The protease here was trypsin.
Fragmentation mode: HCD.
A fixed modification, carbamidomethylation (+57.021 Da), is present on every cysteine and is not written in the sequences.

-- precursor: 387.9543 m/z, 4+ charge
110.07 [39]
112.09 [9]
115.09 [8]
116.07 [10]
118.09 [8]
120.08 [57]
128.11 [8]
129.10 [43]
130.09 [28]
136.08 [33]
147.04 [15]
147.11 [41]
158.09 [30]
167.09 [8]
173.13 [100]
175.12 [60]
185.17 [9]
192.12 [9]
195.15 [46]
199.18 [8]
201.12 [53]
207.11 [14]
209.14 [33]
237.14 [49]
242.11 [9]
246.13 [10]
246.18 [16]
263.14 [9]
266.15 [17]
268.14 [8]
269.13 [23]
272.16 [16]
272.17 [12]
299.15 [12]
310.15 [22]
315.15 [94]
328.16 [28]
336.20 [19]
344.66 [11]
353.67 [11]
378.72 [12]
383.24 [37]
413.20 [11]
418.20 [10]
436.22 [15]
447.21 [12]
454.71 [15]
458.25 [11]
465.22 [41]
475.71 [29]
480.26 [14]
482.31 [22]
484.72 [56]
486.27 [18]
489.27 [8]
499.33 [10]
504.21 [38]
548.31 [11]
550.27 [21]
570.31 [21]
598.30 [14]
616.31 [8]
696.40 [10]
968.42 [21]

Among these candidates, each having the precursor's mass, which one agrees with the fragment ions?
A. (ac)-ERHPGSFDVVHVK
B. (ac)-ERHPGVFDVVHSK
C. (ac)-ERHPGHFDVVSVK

Answer: A

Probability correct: 99%
Matched peaks: immonium H 110.07 | immonium R-NH3 112.09 | immonium F 120.08 | y1-H2O 129.10 | y1-NH3 130.09 | y1 147.11 | y3^2 192.12 | PGS internal 242.11 | y2 246.18 | b5^2 310.15 | b2 328.16 | VVH internal 336.20 | b6-H2O^2 344.66 | b6^2 353.67 | y3 383.24 | b7-H2O^2 418.20 | b3-H2O 447.21 | b3 465.22 | b8-H2O^2 475.71 | y4 482.31 | b8^2 484.72 | PGSFD internal 504.21 | y6 696.40 | b8 968.42